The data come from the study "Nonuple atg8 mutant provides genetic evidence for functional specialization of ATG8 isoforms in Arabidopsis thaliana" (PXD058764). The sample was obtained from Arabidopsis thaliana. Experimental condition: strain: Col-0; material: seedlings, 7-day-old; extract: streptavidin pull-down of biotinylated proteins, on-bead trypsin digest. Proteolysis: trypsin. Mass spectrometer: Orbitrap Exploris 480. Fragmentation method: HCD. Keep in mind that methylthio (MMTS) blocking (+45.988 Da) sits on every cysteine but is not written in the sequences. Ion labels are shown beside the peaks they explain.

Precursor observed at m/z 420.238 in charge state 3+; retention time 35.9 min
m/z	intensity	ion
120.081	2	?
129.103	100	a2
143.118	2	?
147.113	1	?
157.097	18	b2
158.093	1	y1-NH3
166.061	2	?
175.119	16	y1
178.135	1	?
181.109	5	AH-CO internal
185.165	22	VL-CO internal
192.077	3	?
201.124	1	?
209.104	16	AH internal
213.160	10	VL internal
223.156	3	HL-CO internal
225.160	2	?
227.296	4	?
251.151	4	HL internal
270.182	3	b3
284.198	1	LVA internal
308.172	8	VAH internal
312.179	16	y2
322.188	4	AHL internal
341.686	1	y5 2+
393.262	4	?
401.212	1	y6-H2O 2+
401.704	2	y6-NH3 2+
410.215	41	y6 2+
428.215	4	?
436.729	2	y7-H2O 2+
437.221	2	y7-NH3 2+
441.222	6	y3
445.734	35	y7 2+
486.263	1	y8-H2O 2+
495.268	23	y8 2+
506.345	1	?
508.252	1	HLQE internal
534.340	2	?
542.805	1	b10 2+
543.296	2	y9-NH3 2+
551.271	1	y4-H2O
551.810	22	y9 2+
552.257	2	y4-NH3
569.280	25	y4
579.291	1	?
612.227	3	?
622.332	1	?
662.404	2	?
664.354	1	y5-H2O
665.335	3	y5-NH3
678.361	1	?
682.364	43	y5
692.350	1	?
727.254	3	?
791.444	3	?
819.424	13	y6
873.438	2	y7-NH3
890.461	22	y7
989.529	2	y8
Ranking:
1) GVLVAHLQEHR - high
PTMs: none; Formula: C55H91N19O15; Calculated monoisotopic mass: 1257.6942 Da; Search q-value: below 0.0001; Neutral mass: 1257.692 Da; Residues the ladder does not order: G1-V2